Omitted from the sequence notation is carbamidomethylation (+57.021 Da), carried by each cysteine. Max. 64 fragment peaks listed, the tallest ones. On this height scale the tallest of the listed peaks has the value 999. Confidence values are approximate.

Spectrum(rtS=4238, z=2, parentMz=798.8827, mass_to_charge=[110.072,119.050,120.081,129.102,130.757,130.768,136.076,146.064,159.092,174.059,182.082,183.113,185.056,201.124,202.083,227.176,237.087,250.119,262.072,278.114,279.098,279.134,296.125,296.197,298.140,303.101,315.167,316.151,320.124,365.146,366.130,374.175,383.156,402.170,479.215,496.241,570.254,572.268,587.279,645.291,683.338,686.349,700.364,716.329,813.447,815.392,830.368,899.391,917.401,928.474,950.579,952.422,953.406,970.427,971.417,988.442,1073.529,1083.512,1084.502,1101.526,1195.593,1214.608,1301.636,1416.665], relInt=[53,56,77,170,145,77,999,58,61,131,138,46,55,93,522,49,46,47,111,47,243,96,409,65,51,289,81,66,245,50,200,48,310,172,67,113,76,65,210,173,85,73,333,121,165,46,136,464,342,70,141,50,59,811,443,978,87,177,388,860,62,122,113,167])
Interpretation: (+42.01)-MEVKDANSALLSNY
Posterior probability: 0.99
Competing matches: -
Calculated monoisotopic mass: 1595.7501 Da
Precursor mass error: +0.5 ppm
Backbone bonds with an ion: 12 of 13
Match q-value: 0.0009
Protein match: DNA-directed RNA polymerase III subunit RPC9 (CRCP, O75575)
Protein positions: 1-14
Species: Homo sapiens
Measured neutral mass: 1595.751 Da
Ions assigned: 182.082 y1, 296.125 y2, 383.156 y3, 496.241 y4, 1195.593 y11, 174.059 b1, 303.101 b2, 402.170 b3, 645.291 b5, 716.329 b6, 830.368 b7, 917.401 b8, 988.442 b9, 1101.526 b10, 1214.608 b11, 1301.636 b12, 278.114 y2-18, 279.098 y2-17, 365.146 y3-18, 366.130 y3-17, 479.215 y4-17, 899.391 b8-18, 970.427 b9-18, 971.417 b9-17, 1083.512 b10-18, 1084.502 b10-17, 146.064 a1, 374.175 a3, 1073.529 a10, 183.113 internal LS-18, 201.124 internal LS, 202.083 internal NS, 227.176 internal LL, 315.167 internal KDA, 136.076 imm Y

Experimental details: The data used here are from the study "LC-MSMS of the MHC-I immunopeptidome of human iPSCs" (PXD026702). The sample comes from Homo sapiens. The study profiles MHC class I-presented peptides of human induced pluripotent stem cells to find pluripotency-associated peptides that could serve as shared tumor-specific antigens. Three iPSC lines were analysed either untreated or after interferon gamma treatment to raise MHC-I levels, each in two technical injections. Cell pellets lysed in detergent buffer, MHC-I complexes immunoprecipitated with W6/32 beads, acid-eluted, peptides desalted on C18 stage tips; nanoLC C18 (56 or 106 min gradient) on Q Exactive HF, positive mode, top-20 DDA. Protease: none. Data acquired on Q Exactive HF.